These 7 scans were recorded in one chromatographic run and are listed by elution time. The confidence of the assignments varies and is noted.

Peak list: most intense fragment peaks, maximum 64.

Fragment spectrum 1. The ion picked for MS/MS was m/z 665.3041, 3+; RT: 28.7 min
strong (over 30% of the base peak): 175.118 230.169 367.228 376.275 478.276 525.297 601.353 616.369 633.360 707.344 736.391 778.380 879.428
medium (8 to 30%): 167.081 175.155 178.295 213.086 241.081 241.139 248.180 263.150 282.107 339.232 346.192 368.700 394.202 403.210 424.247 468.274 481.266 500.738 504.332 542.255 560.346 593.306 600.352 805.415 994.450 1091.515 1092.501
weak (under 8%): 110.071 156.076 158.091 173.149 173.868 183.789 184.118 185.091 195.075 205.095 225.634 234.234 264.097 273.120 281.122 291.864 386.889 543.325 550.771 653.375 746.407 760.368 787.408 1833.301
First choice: no confident match
Precursor neutral mass: 1992.890 Da

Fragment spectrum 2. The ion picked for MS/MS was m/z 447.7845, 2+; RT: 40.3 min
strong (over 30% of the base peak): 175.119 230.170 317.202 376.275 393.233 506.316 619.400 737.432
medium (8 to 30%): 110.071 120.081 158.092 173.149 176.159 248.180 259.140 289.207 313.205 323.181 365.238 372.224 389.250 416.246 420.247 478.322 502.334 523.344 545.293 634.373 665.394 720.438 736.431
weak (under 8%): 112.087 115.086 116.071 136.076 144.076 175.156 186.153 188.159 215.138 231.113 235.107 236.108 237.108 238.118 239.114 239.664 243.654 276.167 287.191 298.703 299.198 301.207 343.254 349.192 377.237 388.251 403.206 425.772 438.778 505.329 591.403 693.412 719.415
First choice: unidentified
Precursor neutral mass: 893.554 Da

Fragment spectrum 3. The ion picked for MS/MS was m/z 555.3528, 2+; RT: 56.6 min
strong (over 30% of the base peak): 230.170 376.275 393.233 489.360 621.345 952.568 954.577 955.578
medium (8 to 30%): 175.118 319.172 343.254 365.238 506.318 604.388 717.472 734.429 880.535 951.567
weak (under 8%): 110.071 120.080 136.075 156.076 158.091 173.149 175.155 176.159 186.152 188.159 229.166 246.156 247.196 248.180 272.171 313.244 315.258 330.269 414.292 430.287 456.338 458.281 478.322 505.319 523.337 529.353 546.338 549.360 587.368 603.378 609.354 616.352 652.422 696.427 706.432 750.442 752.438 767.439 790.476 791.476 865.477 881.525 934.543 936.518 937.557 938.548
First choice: unknown
Precursor neutral mass: 1108.691 Da

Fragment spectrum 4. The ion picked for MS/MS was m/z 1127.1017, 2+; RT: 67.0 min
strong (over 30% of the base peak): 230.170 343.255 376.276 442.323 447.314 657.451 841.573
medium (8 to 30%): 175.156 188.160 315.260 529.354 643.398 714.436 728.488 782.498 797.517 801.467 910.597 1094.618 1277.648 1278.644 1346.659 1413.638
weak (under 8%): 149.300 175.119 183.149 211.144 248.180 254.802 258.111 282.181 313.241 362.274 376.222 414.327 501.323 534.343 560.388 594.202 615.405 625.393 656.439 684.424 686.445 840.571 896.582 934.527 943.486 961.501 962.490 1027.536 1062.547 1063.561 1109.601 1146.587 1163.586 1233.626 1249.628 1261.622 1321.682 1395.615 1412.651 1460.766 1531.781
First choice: no confident match
Precursor neutral mass: 2252.189 Da

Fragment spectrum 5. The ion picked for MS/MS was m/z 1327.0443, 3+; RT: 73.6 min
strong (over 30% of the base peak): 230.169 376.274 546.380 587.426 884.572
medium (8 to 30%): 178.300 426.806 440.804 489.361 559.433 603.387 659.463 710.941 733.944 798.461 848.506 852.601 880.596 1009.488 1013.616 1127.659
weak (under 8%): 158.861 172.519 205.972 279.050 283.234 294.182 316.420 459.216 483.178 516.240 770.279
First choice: no peptide assigned
Precursor neutral mass: 3978.111 Da

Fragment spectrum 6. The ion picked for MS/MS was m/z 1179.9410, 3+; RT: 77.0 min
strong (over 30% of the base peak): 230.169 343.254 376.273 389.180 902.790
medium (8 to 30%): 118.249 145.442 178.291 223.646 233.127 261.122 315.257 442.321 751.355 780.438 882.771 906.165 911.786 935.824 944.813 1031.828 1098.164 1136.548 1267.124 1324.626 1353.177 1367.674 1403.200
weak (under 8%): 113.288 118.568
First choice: unassigned
Precursor neutral mass: 3536.801 Da

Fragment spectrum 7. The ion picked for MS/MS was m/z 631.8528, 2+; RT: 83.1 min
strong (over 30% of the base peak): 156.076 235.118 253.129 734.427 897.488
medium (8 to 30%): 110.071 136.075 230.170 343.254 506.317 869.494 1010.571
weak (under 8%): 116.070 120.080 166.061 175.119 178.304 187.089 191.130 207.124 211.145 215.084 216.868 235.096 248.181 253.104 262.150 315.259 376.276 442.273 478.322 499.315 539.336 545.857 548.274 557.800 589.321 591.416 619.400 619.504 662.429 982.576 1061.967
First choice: unknown
Precursor neutral mass: 1261.691 Da

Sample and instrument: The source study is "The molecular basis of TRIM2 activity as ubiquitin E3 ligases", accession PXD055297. Species in the dataset: Homo sapiens and Mus musculus. Proteolysis was carried out with trypsin. How were the ions fragmented? By HCD.